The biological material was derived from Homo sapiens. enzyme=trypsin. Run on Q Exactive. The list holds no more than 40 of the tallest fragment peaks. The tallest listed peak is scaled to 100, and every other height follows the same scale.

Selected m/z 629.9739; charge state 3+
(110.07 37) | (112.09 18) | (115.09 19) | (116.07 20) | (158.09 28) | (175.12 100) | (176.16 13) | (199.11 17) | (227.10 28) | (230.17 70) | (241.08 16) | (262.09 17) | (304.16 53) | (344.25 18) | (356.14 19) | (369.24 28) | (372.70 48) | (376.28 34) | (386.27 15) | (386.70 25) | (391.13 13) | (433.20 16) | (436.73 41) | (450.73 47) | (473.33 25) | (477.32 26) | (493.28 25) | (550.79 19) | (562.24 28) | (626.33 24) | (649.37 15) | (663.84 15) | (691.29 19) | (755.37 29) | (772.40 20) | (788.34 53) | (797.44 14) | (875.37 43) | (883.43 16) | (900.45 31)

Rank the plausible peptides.
(tmt)-RPC(cam)EQISPEEEER
Reliability: 99%
Next best: -

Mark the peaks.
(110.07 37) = ? | (112.09 18) = Imm-R-NH3 | (115.09 19) = ? | (116.07 20) = ? | (158.09 28) = y1-NH3 | (175.12 100) = y1 | (176.16 13) = ? | (199.11 17) = PE-CO internal | (227.10 28) = PE internal | (230.17 70) = tag ion | (241.08 16) = ? | (262.09 17) = ? | (304.16 53) = y2 | (344.25 18) = ? | (356.14 19) = PEE internal | (369.24 28) = ? | (372.70 48) = ? | (376.28 34) = ? | (386.27 15) = b1 | (386.70 25) = b4^2+ | (391.13 13) = ? | (433.20 16) = y3 | (436.73 41) = ? | (450.73 47) = b5^2+ | (473.33 25) = ? | (477.32 26) = ? | (493.28 25) = ? | (550.79 19) = b7^2+ | (562.24 28) = y4 | (626.33 24) = b3-NH3 | (649.37 15) = ? | (663.84 15) = b9^2+ | (691.29 19) = y5 | (755.37 29) = b4-NH3 | (772.40 20) = b4 | (788.34 53) = y6 | (797.44 14) = ? | (875.37 43) = y7 | (883.43 16) = b5-NH3 | (900.45 31) = b5

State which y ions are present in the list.
y1, y2, y3, y4, y5, y6 and y7.

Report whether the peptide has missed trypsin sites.
Zero missed sites.